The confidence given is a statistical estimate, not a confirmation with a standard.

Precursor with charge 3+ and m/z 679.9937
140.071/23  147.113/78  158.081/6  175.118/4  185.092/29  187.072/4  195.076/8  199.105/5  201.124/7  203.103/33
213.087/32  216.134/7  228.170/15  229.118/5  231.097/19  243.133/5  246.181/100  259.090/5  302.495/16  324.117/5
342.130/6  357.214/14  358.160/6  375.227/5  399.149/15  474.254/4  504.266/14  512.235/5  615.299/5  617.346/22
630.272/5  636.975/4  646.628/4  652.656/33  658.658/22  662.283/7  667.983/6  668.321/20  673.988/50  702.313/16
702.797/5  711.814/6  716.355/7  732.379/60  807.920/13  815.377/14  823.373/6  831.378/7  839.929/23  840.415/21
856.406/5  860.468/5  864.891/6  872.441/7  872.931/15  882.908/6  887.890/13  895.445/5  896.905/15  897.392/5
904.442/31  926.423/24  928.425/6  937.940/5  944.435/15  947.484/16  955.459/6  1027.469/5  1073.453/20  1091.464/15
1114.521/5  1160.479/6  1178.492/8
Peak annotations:
y1+ +K: 147.113
y2+ +V: 246.181
y3+ +E: 375.227
y4+ +E: 504.266
y5+ +L: 617.346
y6+ +D: 732.379
y7+ +K: 860.468
y8++ +S: 474.254
y14++: 839.929
y15++ +E: 904.442
y16+++ +T: 636.975
b2+ +ET: 231.097
b7+: 815.377
b8+ +E: 944.435
b9+ +M(ox): 1091.464
b10+ +S: 1178.492
b15++: 896.905
y2-H2O+: 228.170
y3-H2O+: 357.214
y14-CH4SO++: 807.920
y15-CH4SO++: 872.441
y15-H2O++: 895.445
b2-H2O+: 213.087
b3-H2O+: 342.130
b4-H2O+: 399.149
b5-H2O+: 512.235
b8-H2O+: 926.423
b9-CH4SO+: 1027.469
b9-H2O+: 1073.453
b10-H2O+: 1160.479
b12-H2O++: 702.313
b12-NH3++: 702.797
b14-H2O++: 823.373
b15-H2O++: 887.890
a2+: 203.103
p-CH4SO+++: 658.658
p-H2O+++: 673.988
int(EG): 187.072
int(DL-CO): 201.124
int(SK): 216.134
int(DL): 229.118
int(LE): 243.133
int(Q(deam)E): 259.090
int(DLE): 358.160
Potential peptides:
* ETEGLRQ(deam)EM(ox)SKDLEEVK (confidence 0.95)
PTMs: deamidation on Q7 and oxidation on M9 | Chemical formula: C83H140N22O35S | Theoretical neutral mass: 2036.9572 Da | Error: +1.0 ppm | Intensity explained: 73% | From protein: Apolipoprotein A-I (APOA1, P02647) | Measured neutral mass: 2036.959 Da

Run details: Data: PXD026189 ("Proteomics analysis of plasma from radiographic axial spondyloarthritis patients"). The sample was sourced from Homo sapiens. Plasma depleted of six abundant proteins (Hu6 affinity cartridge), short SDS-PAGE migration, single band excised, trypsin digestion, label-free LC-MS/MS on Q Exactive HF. Conditions of this sample: material: depleted plasma; treatment: adalimumab; clinical group: axial spondyloarthritis, non-responder. Protease: trypsin. Analysis was carried out on Q Exactive HF.